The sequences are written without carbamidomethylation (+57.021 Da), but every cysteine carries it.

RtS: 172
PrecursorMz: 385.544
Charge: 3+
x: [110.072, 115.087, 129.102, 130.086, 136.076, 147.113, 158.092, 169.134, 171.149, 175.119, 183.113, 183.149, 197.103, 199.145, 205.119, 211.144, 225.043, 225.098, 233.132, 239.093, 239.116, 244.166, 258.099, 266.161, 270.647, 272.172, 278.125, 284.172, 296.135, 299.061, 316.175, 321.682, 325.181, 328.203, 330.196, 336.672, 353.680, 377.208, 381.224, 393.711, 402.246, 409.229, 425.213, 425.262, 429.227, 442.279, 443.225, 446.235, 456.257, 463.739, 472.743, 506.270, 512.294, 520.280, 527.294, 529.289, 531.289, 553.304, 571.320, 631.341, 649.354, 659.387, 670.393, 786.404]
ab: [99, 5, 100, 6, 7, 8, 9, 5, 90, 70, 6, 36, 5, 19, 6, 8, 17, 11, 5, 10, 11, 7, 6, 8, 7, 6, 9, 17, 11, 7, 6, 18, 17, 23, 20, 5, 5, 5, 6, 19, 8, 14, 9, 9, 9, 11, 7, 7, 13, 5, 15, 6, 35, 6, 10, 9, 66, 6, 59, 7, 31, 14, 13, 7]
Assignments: 175.119 y1 +R | 425.262 y3 +HI | 512.294 y4 +S | 649.354 y5 +H | 325.181 y5^2 | 786.404 y6 +H | 393.711 y6^2 | 429.227 y7^2 +A | 472.743 y8^2 +S | 529.289 y9^2 +L | 211.144 b2 +PL | 506.270 b5 +SAH | 158.092 y1-17 | 631.341 y5-18 | 316.175 y5-18^2 | 463.739 y8-18^2 | 520.280 y9-18^2 | 425.213 b8-18^2 | 183.149 a2 | 278.125 SAH-18 internal | 296.135 SAH internal | 110.072 H immonium
Top hit: PLSAHHSHIR - very high, 99%
Molecular formula: C50H79N19O13
Calculated mass: 1153.6105 Da
Cleavages seen: 8 of 9
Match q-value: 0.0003
Organism: Chlamydomonas reinhardtii
Neutral mass: 1153.610 Da
Order taken from the database: H8-I9

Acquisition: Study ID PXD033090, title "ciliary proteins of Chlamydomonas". Sample from Chlamydomonas reinhardtii. Recorded for this sample: strain: 21gr (CC-1690, mt+); genotype: wild type; material: cilia. Digest: trypsin. Acquisition details: instrument Q Exactive HF, fragmentation HCD.